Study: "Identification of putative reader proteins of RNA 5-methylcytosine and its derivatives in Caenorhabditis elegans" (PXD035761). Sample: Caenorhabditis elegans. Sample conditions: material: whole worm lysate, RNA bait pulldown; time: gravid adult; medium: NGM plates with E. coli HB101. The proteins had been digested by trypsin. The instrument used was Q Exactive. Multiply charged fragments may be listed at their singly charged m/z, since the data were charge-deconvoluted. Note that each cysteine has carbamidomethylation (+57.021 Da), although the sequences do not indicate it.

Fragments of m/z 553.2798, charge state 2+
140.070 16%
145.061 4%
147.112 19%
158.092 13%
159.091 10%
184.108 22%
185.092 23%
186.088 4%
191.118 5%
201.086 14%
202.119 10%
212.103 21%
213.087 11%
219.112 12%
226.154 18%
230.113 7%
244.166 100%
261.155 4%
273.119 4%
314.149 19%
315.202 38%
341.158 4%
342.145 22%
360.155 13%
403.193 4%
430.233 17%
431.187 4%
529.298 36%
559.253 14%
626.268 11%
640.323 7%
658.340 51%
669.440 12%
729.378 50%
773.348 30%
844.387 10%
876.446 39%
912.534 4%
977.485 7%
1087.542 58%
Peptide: QTFAEVDAPK 0.99
Modified residues: none
Theoretical neutral mass: 1104.5451 Da
Mass error: -0.1 ppm
Intensity explained: 68%
Bond coverage: 9 of 9
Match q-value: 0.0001
Source protein: BUD13 homolog (bud-13, P30640)
Protein positions: 82-91
Taxon: Caenorhabditis elegans
Neutral mass: 1104.545 Da
Fragment annotation: y1 at 147.112, y2 at 244.166, y3 at 315.202, y4 at 430.233, y5 at 529.298, y6 at 658.340, y7 at 729.378, y8 at 876.446, y9 at 977.485, b2 at 230.113, y2-H2O at 226.154, b2-H2O at 212.103, b2-NH3 at 213.087, b3-NH3 at 360.155, b5-H2O at 559.253, b7-H2O at 773.348, b8-H2O at 844.387, a2 at 202.119, int(FA-CO) at 191.118, int(AE) at 201.086, int(FA) at 219.112